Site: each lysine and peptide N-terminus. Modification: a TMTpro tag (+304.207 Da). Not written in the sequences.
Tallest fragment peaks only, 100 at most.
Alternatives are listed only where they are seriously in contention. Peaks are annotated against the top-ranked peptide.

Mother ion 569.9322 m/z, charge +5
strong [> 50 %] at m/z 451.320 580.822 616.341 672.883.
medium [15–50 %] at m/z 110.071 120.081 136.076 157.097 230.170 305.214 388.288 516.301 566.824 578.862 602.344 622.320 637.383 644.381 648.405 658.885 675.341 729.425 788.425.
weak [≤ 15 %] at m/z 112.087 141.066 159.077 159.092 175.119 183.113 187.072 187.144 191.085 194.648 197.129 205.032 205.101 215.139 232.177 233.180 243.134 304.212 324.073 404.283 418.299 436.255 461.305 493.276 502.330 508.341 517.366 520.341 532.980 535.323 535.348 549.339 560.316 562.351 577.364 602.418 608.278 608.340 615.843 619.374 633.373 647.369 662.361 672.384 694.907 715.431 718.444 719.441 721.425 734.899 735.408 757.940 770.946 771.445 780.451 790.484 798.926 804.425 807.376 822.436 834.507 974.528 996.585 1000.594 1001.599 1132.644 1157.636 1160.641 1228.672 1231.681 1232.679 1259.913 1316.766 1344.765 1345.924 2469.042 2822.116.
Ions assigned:
  451.320 y1
  637.383 y3
  535.348 y4++
  578.862 y5++
  644.381 y6++
  694.907 y7++
  404.283 b1
  517.366 b2
  516.301 b6++
  1160.641 b7
  580.822 b7++
  1231.681 b8
  616.341 b8++
  1344.765 b9
  672.883 b9++
  729.425 b10++
  562.351 y2-H2O
  619.374 y3-H2O
  834.507 y10-H2O++
  770.946 b11-H2O++
  1132.644 a7
  1316.766 a9
  159.077 int. GE-CO
  187.072 int. GE
  187.144 int. LT-CO
  197.129 int. LT-H2O
  215.139 int. LT
  502.330 int. SK-H2O
  520.341 int. SK
  577.364 int. SKG
  112.087 Imm-R-NH3
  159.092 Imm-W
  305.214 tag ion
  771.445 b11-H2O++ M+1
  1232.679 b8 M+1
Best hit: VIRGWDEALLTMSKGEK
Est. probability: 0.99
Modifications: only the fixed ones | Calculated mass: 2844.6353 Da | Explained intensity: 53% | Bonds covered: 12 of 16 | Protein: Peptidyl-prolyl cis-trans isomerase FKBP3 (FKBP3, Q00688) | Residues: 171-187 | Species: Homo sapiens | Neutral mass: 2844.625 Da | Residues the ladder does not order: R3-D6, G15-E16

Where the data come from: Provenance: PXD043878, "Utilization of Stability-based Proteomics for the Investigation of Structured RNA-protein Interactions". Sample from Homo sapiens. Conditions of this sample: strain: LNCaP; material: nuclear lysate. Enzymatic digestion was performed using trypsin. Run on Orbitrap Exploris 480, fragmented with HCD.